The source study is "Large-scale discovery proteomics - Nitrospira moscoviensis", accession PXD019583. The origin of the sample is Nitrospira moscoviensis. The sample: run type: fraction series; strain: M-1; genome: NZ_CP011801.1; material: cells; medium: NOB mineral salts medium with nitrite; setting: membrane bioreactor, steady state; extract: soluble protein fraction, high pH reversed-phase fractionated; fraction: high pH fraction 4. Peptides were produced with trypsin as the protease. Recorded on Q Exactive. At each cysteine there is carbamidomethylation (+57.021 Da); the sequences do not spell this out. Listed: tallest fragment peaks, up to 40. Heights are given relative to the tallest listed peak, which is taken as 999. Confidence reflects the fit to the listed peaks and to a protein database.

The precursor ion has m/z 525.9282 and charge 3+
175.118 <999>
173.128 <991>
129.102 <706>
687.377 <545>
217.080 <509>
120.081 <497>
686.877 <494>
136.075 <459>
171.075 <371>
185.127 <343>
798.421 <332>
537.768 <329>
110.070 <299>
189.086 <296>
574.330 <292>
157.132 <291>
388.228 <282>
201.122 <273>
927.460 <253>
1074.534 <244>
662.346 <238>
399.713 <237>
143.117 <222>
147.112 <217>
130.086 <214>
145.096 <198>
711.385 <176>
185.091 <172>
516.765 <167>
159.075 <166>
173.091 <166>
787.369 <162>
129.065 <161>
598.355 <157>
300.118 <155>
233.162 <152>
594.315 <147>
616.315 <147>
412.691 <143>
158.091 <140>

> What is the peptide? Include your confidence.
TDTAIFESHGQTIR (confidence 99%)

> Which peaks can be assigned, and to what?
immonium H at 110.070, immonium F at 120.081, y1-NH3 at 158.091, y1 at 175.118, a2 at 189.086, b2 at 217.080, b3-H2O at 300.118, y7^2+ at 399.713, y9^2+ at 537.768, y5 at 574.330, y10^2+ at 594.315, y6 at 711.385, y7 at 798.421, y8 at 927.460, y9 at 1074.534

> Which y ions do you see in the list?
y1, y5, y6, y7, y8, y9 and y10.

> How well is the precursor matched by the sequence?
m/z (calc) = 525.9302; error = -3.9 ppm.

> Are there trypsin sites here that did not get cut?
Zero.

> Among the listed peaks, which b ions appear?
b2.